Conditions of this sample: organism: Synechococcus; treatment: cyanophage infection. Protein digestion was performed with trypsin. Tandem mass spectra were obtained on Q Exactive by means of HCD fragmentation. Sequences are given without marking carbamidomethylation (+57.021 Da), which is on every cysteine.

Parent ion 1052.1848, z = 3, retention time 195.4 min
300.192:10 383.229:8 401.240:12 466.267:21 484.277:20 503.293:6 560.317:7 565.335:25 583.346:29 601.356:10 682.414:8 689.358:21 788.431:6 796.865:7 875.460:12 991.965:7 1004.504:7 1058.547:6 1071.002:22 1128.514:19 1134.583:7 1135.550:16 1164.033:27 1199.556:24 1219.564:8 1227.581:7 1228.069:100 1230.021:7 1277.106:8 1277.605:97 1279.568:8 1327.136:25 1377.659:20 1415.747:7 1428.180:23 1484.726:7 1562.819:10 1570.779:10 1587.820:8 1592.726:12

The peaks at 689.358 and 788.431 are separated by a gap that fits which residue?
The gap is 99.073, which matches valine (V), residue mass 99.068.

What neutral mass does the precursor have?
Applying (m/z − 1.00728) × 3 yields 3153.533 Da.

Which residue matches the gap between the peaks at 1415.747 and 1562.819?
The observed gap, 147.072, agrees with the residue mass of phenylalanine (F), 147.068.

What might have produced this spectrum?
SVITTVVGAADSASRFPSASDMESVQ[Deamidated]GSIQR - 0.98

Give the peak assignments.
b_3 300.192; b_4-H2O 383.229; b_4 401.240; b_5-H2O 484.277; y_4 503.293; y_5 560.317; b_6-H2O 583.346; b_6 601.356; b_7-H2O 682.414; y_6 689.358; y_7 788.431; y_15^2+ 796.865; y_8 875.460; y_18^2+ 991.965; y_9 1004.504; y_20^2+ 1071.002; y_21^2+ 1128.514; y_10 1135.550; y_22^2+ 1164.033; y_23^2+ 1199.556; y_24-NH3^2+ 1219.564; y_24^2+ 1228.069; y_25^2+ 1277.605; y_26^2+ 1327.136; y_27^2+ 1377.659; b_15 1415.747; y_28^2+ 1428.180; y_29^2+ 1484.726; b_16 1562.819; y_15 1592.726

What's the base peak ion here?
Peak m/z 1228.069 -> y_24^2+: the last 24 residues (GAADSASRFPSASDMESVQGSIQR), charge 2+.